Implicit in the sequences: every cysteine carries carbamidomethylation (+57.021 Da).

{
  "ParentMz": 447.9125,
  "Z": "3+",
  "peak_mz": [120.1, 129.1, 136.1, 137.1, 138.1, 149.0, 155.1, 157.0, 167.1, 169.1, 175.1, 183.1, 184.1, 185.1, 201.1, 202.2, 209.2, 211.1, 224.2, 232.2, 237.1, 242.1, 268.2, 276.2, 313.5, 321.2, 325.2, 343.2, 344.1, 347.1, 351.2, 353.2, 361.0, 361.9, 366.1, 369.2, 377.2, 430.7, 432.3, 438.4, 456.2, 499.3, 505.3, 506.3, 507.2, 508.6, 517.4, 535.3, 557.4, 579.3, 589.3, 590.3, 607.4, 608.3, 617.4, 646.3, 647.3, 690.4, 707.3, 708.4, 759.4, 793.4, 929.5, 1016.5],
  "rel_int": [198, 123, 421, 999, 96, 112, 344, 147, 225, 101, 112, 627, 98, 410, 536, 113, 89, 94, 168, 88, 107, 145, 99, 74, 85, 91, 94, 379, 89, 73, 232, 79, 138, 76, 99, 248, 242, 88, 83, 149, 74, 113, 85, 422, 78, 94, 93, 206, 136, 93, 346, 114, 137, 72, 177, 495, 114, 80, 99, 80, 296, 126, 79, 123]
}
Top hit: EVPSK[Label:13C(6)15N(2)]EEPSPVK[Label:13C(6)15N(2)] (99%)
PTMs: a heavy SILAC label on K5 and a heavy SILAC label on K12 | Monoisotopic mass: 1340.7158 Da | Intensity explained: 30% | Cleavages seen: 8 of 11 | Precursor neutral mass: 1340.716 Da | Stretches of unproven order: E1-V2, P10-V11
Identified fragments:
y1-H2O 137.1
y1 155.1
a2 201.1
b2-H2O 211.1
y2-NH3 237.1
y5²⁺ 268.2
y3 351.2
y4 438.4
y8-H2O²⁺ 456.2
y5-H2O 517.4
y5 535.3
y10²⁺ 557.4
y7 793.4
y8 929.5
y9 1016.5

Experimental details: Organism: Homo sapiens. The measurements were made on Orbitrap Fusion. Fragment tolerance: 0.5 m/z.